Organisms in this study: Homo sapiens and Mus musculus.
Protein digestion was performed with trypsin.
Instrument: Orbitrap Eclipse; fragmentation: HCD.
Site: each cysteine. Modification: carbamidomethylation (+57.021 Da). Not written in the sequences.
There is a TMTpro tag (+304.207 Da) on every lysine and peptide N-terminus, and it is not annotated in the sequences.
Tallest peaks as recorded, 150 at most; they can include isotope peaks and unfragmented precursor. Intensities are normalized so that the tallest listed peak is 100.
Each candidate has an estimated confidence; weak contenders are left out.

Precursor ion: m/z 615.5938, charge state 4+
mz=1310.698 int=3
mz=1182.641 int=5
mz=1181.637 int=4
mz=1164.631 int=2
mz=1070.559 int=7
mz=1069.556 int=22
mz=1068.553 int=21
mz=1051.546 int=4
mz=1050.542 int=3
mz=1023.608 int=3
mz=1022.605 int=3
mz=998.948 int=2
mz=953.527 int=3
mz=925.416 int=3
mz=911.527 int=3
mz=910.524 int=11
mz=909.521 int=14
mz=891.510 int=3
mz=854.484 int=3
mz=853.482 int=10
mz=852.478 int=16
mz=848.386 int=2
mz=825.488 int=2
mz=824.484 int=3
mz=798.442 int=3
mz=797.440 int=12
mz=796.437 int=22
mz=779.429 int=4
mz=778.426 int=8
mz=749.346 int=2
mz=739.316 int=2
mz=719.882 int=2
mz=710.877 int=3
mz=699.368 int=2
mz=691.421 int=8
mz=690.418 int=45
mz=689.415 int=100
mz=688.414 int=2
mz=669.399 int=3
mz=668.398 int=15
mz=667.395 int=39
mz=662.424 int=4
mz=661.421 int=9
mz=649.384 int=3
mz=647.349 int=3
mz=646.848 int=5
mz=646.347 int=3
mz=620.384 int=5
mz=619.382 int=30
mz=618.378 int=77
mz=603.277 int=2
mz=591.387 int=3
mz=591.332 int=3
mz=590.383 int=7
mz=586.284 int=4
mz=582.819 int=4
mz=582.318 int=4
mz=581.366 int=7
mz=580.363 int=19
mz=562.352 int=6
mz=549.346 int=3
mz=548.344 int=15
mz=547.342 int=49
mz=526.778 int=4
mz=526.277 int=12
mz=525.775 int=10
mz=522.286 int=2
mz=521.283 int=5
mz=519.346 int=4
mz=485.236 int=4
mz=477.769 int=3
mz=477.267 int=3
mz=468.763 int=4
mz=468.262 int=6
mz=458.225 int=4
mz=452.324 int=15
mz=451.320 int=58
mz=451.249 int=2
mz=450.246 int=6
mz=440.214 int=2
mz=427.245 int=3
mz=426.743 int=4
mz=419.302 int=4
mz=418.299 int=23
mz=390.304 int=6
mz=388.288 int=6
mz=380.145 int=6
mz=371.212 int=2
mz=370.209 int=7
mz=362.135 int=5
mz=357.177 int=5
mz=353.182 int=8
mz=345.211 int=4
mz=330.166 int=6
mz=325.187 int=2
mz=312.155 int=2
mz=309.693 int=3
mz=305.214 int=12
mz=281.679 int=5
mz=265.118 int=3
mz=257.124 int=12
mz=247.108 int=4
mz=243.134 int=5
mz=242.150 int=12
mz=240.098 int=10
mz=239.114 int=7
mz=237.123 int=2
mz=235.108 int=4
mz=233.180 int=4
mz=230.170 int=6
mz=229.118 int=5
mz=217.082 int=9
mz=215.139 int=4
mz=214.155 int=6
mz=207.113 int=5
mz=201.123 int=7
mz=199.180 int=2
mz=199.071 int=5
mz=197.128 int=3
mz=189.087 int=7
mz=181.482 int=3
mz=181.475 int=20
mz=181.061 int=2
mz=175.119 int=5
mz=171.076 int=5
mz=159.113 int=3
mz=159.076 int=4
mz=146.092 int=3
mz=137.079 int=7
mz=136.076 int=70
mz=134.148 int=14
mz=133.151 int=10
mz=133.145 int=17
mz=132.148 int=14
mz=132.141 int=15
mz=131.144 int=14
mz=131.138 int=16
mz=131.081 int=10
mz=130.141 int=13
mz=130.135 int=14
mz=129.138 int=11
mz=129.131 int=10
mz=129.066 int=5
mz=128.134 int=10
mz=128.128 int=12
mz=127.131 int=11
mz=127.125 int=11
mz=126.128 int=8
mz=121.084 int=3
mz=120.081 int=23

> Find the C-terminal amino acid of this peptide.
Lysine, i.e. K.

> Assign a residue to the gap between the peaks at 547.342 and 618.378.
The match is alanine (A): gap 71.036, residue mass 71.037.

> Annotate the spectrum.
y1 at 451.32, y2 at 580.36, y3 at 667.40, y4 at 796.44, y5 at 909.52, y6 at 1022.61, b1 at 418.30, b2 at 547.34, b3 at 618.38, b4 at 689.42, b5 at 852.48, b6 at 953.53, b7 at 1068.55, b8 at 1181.64, y2-H2O at 562.35, y2-H2O++ at 281.68, y3-H2O at 649.38, y4-H2O at 778.43, y5-H2O at 891.51, b7-H2O at 1050.54, a1 at 390.30, a2 at 519.35, a3 at 590.38, a4 at 661.42, a5 at 824.48, internal TD-CO at 189.09, internal TD-H2O at 199.07, internal DL-CO at 201.12, internal AY-CO at 207.11, internal LQ-CO at 214.16, internal LE-CO at 215.14, internal TD at 217.08, internal DL at 229.12, internal AY at 235.11, internal YT-CO at 237.12, internal LQ at 242.15, internal LE at 243.13, internal YT-H2O at 247.11, internal QQ at 257.12, internal YT at 265.12, internal TDL-H2O at 312.16, internal TDL at 330.17, internal DLQ at 357.18, internal YTD-H2O at 362.14, internal LQQ at 370.21, internal YTD at 380.15, internal TDLQ at 458.23, internal DLQQ at 485.24, Imm-Y at 136.08, whole tag at 305.21, reporter ion at 126.13, reporter ion at 127.13, reporter ion at 127.13, reporter ion at 128.13, reporter ion at 128.13, reporter ion at 129.13, reporter ion at 129.14, reporter ion at 130.14, reporter ion at 130.14, reporter ion at 131.14, reporter ion at 131.14, reporter ion at 132.14, reporter ion at 132.15, reporter ion at 133.15, reporter ion at 133.15, reporter ion at 134.15, Imm-Y iso1 at 137.08, internal LQQ iso1 at 371.21, b1 iso1 at 419.30, y1 iso1 at 452.32, b2 iso1 at 548.34, b2 iso2 at 549.35, y2 iso1 at 581.37, a3 iso1 at 591.39, b3 iso1 at 619.38, b3 iso2 at 620.38, a4 iso1 at 662.42, y3 iso1 at 668.40, y3 iso2 at 669.40, b4 iso1 at 690.42, b4 iso2 at 691.42, y4-H2O iso1 at 779.43, y4 iso1 at 797.44, y4 iso2 at 798.44, a5 iso1 at 825.49, b5 iso1 at 853.48, b5 iso2 at 854.48, y5 iso1 at 910.52, y5 iso2 at 911.53, y6 iso1 at 1023.61, b7-H2O iso1 at 1051.55, b7 iso1 at 1069.56, b7 iso2 at 1070.56, b8 iso1 at 1182.64

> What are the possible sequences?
{"LEAAYTDLQQILESEK": "secure, 99%"}

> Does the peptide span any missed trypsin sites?
It has none.

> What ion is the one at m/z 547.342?
m/z 547.342 represents b2, namely the first 2 residues (LE), charge 1+.